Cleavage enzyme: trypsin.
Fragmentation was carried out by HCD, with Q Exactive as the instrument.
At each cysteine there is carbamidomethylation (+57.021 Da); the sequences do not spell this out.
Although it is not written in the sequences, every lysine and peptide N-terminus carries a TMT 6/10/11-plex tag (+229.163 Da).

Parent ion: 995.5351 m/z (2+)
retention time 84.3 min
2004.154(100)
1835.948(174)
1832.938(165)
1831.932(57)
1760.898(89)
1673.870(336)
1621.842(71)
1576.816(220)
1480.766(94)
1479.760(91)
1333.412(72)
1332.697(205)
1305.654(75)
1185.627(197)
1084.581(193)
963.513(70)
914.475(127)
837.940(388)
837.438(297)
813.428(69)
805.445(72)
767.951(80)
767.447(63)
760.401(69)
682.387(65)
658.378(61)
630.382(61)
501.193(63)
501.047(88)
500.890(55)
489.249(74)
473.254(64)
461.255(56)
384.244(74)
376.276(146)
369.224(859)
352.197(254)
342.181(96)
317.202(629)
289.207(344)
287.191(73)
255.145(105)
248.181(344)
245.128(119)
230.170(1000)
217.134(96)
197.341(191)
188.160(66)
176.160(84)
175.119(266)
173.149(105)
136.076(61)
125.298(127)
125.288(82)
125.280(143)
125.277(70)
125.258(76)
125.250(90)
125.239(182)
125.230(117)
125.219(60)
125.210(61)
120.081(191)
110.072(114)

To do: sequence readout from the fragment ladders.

A precursor at m/z 995.5351 with charge 2+ means a neutral mass of 1989.056 Da.

y series, reading in from the C-terminus, initial value water plus a proton (19.018):
y1 175.119: +156.101 = R
y3 369.224: +194.105 = maybe P + P
y 682.387: +313.163 = an unassigned stretch
y 813.428: +131.041 = M
y 914.475: +101.047 = T
y 1084.581: +170.106 = possibly A + V, or G + L/I (order not shown)
y 1185.627: +101.046 = T
y 1332.697: +147.070 = F
y 1479.760: +147.063 = F
y 1576.816: +97.056 = P
y 1673.870: +97.054 = P
The gap from the last y ion to the whole peptide (MH+) is 316.19, which corresponds to S with the terminal +229.16

In the b series, reading runs from the N-terminus and begins at a proton (1.007):
b1 317.202: +316.195 = S with the terminal +229.16
b 658.378: +341.176 = an unassigned stretch
b 805.445: +147.067 = F
b 963.513: +158.068 = possibly A + S, or G + T (order not shown)
b 1621.842: +658.329 = an unassigned stretch
From the last b ion up to MH+ less water: 350.21 = an unassigned stretch

Given the precursor mass, the b ion at 963.513 and the y ion at 1084.581 break bonds that are 57.02 apart: G
Given the precursor mass, the b ion at 963.513 and the y ion at 914.475 break bonds that are 113.08 apart: L/I

Combined: SPPFFTGLTM<313.163><194.105>R. These steps give only the mass of each gap. Leu and Ile weigh the same, so both are written L.

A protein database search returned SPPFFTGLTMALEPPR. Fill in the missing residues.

ALE weighs 313.164, for the gap of 313.163.
PP weighs 194.106, for the gap of 194.105.
Its calculated mass is 1989.060 Da, and the precursor gives 1989.056.

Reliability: 99%
Explained peaks:
120.08: Imm-F
175.12: y1
217.13: PF-CO internal
230.17: intact tag
245.13: PF internal
255.15: y2-NH3
289.21: a1
317.20: b1
342.18: PPF internal
352.20: y3-NH3
369.22: y3
489.25: PPFF internal
630.38: a4
658.38: b4
682.39: y6
805.45: b5
813.43: y7
837.44: y15²⁺
837.94: y15²⁺ 13C
914.48: y8
963.51: b7
1084.58: y10
1185.63: y11
1332.70: y12
1479.76: y13
1480.77: y13 13C
1576.82: y14
1621.84: b13
1673.87: y15